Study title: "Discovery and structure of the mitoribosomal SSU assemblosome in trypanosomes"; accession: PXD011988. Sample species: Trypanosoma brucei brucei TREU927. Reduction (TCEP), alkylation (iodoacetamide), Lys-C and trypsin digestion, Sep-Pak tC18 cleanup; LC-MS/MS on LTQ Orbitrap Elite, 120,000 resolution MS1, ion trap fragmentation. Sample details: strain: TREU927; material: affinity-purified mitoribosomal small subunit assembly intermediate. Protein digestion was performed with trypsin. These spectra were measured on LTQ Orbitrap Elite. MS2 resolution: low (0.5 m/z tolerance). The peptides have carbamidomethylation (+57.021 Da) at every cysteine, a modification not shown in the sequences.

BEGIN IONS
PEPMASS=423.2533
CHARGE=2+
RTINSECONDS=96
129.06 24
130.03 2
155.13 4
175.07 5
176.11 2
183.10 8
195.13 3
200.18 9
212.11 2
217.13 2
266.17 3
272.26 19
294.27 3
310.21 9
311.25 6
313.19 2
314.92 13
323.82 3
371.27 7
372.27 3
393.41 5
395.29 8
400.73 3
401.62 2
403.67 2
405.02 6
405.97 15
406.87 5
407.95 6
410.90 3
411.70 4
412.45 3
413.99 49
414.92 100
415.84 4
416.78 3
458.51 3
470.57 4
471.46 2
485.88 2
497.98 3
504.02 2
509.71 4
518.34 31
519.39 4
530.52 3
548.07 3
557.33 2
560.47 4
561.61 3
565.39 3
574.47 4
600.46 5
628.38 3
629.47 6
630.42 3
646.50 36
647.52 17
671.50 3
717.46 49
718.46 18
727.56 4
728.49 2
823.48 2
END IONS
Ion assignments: 175.07 [y(1) +R]; 272.26 [y(2) +P]; 371.27 [y(3) +V]; 518.34 [y(4) +F]; 646.50 [y(5) +Q]; 717.46 [y(6) +A]; 200.18 [b(2) +KA]; 574.47 [b(5) +QFV]; 671.50 [b(6) +P]; 183.10 [b(2)-NH3]; 310.21 [b(3)-H2O]; 557.33 [b(5)-NH3]; 413.99 [parent-H2O^2]; 519.39 [y(4) M+1]; 647.52 [y(5) M+1]; 718.46 [y(6) M+1]
Possible sequences:
1) KAQFVPR - very strong, 99%
Modified residues: none
Elemental formula: C39H64N12O9
Error: +0.1 ppm
Explained intensity: 47%
Species: Trypanosoma brucei
Measured neutral mass: 844.492 Da